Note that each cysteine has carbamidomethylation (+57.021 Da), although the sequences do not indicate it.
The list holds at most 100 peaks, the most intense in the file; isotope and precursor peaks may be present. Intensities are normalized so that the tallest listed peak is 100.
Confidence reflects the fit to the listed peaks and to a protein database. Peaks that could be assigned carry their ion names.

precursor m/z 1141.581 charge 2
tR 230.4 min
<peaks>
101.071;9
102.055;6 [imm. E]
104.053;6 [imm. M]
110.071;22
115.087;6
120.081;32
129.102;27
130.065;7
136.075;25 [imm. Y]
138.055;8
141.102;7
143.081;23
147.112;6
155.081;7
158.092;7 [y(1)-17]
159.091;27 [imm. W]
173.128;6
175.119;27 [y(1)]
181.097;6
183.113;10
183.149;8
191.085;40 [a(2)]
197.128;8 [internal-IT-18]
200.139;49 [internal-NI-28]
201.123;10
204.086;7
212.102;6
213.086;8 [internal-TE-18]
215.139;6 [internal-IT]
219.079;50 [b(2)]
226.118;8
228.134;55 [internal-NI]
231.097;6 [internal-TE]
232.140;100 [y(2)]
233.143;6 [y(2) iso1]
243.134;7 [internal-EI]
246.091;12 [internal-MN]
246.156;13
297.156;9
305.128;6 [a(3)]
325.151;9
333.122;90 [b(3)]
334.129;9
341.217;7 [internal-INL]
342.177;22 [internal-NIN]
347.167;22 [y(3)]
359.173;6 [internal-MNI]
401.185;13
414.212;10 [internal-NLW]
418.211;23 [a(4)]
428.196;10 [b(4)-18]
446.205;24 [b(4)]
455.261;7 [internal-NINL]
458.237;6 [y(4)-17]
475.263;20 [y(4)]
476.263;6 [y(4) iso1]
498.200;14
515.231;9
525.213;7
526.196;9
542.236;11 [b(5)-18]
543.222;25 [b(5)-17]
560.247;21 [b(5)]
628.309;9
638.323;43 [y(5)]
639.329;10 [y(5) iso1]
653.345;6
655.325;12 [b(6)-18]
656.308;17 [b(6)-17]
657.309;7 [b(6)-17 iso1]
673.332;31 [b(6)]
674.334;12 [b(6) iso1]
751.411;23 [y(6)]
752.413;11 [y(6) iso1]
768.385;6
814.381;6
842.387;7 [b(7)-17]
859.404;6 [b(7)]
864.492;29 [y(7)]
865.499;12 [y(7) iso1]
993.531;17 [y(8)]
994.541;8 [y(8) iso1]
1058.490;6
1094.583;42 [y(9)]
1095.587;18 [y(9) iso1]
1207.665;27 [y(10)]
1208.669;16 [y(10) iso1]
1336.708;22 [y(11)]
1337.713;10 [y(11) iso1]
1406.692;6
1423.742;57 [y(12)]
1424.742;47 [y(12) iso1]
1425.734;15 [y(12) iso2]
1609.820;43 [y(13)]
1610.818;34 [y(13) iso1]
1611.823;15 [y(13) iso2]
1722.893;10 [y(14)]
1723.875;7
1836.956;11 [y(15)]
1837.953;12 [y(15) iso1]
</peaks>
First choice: SMNINLWSEITELLYKDGR
Confidence: secure, 99%
Explained intensity: 80%; From protein: Leucine-rich PPR motif-containing protein, mitochondrial (LRPPRC, P42704); Organism: Homo sapiens; Measured neutral mass: 2281.147 Da

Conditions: In terms of species, the sample is from Homo sapiens. Recorded for this sample: strain: ZR-75-1; material: cultured breast cancer cells; health: breast carcinoma cell line; method: label-free LC-MS/MS, Q Exactive. Cleaved with trypsin. Peptide fragmentation: HCD.